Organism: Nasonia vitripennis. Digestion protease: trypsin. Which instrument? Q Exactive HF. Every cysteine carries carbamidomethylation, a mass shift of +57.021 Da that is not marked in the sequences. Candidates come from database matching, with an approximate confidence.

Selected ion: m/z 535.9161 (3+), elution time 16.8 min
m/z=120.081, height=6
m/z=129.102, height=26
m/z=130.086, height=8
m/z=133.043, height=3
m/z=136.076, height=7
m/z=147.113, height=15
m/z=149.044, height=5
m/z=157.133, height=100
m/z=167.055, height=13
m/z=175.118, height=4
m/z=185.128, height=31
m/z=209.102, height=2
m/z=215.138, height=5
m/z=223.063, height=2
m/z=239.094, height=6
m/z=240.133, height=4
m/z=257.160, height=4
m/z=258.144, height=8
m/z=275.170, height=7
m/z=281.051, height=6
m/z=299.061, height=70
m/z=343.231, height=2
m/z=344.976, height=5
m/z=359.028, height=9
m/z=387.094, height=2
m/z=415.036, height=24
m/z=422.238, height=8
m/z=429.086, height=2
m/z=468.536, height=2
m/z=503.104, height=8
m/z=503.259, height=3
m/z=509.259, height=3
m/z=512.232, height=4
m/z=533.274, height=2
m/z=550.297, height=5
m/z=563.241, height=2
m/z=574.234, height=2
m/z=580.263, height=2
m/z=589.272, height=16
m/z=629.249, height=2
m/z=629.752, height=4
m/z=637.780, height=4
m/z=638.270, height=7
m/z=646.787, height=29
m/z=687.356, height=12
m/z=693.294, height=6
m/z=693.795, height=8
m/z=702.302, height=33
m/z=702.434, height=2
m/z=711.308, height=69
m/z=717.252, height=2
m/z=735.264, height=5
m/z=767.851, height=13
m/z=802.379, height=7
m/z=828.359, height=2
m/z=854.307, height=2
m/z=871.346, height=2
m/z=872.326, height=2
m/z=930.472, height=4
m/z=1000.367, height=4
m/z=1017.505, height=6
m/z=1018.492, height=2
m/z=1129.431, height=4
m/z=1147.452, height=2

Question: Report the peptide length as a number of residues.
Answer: It contains 13 residues.

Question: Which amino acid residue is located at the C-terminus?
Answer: Lysine (K)

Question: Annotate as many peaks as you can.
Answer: y1+ +K = 147.11, y2+ +Q = 275.17, y3+ +F = 422.24, y4+ +Q = 550.30, y5+ +H = 687.36, y6+ +D = 802.38, y7+ +K = 930.47, y8+ +S = 1017.51, y8++ = 509.26, y9++ +C = 589.27, y10++ +D = 646.79, y11++ +E = 711.31, y12++ +L = 767.85, y12+++ = 512.23, b2+ +AL = 185.13, y1-H2O+ = 129.10, y1-NH3+ = 130.09, y2-H2O+ = 257.16, y2-NH3+ = 258.14, y4-NH3+ = 533.27, y9-H2O++ = 580.26, y10-H2O++ = 637.78, y10-NH3++ = 638.27, y11-H2O++ = 702.30, a2+ = 157.13, imm. F = 120.08, imm. C(cam) = 133.04

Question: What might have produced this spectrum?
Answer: ALEDCSKDHQFQK (0.99)